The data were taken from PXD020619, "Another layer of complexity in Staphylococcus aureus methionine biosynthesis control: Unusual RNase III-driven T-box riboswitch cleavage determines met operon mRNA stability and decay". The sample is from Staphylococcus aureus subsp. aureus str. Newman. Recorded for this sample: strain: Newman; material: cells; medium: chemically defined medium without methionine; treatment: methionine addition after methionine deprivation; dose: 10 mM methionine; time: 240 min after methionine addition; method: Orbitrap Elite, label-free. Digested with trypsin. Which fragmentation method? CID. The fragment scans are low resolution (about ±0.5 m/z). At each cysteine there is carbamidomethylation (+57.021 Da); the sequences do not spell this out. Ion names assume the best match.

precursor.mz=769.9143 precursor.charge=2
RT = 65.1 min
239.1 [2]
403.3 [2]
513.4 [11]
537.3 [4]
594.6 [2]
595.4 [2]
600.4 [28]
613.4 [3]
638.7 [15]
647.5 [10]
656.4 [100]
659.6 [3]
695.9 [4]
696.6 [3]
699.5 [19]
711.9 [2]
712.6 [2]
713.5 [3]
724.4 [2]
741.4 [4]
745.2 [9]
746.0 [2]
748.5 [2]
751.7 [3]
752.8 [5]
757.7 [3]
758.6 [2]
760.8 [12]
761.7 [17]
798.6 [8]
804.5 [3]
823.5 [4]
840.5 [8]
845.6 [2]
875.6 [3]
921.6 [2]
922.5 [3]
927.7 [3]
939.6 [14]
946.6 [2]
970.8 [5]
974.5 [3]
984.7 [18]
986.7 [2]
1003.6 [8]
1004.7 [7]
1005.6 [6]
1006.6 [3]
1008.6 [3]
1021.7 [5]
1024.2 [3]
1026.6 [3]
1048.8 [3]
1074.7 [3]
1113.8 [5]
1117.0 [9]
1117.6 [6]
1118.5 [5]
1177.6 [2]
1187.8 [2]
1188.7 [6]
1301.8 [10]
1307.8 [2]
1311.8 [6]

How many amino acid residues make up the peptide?
The peptide has 15 residues.

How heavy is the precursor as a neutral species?
Neutral mass: 1537.814 Da; formula: (m/z − 1.00728) × 2.

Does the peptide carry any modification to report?
Negative.

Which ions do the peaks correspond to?
y5	513.4
b5-H2O	537.3
b6-NH3	595.4
y6	600.4
y13-H2O^2	647.5
y13^2	656.4
y7	699.5
b7-NH3	724.4
b7	741.4
precursor-H2O^2	760.8
precursor-NH3^2	761.7
y8	798.6
b8-NH3	823.5
b8	840.5
b9-H2O	921.6
b9-NH3	922.5
y9	927.7
b9	939.6
y10	984.7
b10-H2O	1008.6
b10	1026.6
y11	1113.8
b13	1307.8
y13	1311.8

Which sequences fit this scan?
INPTEGEVVSPIAGR
Reliability: 99%

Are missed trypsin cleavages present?
None.

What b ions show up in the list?
b7, b8, b9, b10 and b13.